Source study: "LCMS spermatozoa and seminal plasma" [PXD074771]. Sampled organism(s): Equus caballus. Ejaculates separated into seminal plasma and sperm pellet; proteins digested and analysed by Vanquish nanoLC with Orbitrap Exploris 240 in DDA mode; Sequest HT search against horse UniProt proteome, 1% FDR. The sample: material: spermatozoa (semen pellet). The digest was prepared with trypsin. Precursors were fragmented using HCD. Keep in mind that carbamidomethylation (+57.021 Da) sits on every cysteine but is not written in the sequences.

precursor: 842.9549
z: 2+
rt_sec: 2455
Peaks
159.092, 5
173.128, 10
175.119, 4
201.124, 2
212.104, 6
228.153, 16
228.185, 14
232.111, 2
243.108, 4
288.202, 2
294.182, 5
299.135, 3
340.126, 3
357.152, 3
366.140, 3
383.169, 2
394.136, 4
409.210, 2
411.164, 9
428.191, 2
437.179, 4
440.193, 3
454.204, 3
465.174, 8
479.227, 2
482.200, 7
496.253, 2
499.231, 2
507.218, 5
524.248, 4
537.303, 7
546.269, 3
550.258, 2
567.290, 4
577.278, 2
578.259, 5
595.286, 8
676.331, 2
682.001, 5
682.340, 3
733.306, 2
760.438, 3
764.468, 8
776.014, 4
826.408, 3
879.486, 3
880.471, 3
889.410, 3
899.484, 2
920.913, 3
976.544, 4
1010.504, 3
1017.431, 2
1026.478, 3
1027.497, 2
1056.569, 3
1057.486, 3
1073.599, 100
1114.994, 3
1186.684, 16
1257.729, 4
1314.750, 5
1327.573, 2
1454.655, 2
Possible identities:
1) AANNGALPPDLSYIIR: 99%
Modified residues: none | Calculated mass: 1683.8944 Da | Precursor mass error: +0.5 ppm | Intensity explained: 55% | Cleavages seen: 9 of 15 | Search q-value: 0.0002 | Protein: Cytochrome c1, heme protein, mitochondrial (CYC1, A0A9L0R7C9) | Organism: Equus caballus | Residues whose order the peaks leave open: A1-N4, L11-I14
Assigned peaks:
1073.599  y9
1186.684  y10
173.128  int(LS-CO)
411.164  b5-NH3
764.468  y6
595.286  b7-NH3
482.200  b6-NH3
537.303  y9++
1314.750  y12
1257.729  y11
976.544  y8
175.119  y1
243.108  int(NGA)
357.152  int(ANNG)
1056.569  y9-NH3
879.486  y7
499.231  b6
201.124  int(LS)
428.191  b5
288.202  y2